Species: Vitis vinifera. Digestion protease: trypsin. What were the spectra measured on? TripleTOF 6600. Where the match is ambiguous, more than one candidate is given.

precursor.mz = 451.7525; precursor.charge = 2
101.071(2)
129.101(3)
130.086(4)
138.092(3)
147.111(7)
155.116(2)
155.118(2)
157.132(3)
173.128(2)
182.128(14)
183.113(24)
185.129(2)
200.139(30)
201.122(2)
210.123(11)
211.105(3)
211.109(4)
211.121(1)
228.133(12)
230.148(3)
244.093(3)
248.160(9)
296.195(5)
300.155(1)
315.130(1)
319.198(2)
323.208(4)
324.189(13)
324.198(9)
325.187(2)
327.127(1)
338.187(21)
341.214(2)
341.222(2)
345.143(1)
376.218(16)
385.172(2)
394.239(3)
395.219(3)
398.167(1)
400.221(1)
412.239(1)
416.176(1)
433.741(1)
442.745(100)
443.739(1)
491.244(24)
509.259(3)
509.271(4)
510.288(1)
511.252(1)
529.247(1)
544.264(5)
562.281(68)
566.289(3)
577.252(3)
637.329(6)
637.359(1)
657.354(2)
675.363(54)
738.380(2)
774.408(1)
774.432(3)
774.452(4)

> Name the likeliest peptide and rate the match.
QVIAN[Deamidated]GATK
Match confidence: 99%
Could also be: none

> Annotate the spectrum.
442.745: parent-H2O(2+)
562.281: y6
675.363: y7
200.139: a2
491.244: y5
338.187: y7(2+)
376.218: y4
324.189: b3-NH3
228.133: b2
210.123: b2-H2O
248.160: y2
147.111: y1
637.329: b7-H2O
544.264: y6-H2O
509.271: b5-H2O
323.208: b3-H2O
130.086: y1-NH3
211.109: b2-NH3
129.101: y1-H2O
774.432: y8
230.148: y2-H2O
394.239: b4-H2O
566.289: b6-H2O
157.132: int IA-CO
244.093: int AN[Deamidated]G
185.129: int IA
738.380: b8-H2O
325.187: b3-NH3 13C
101.071: a1
341.222: b3
657.354: y7-H2O
319.198: y3
315.130: int AN[Deamidated]GA
300.155: int IAN[Deamidated]
345.143: int N[Deamidated]GAT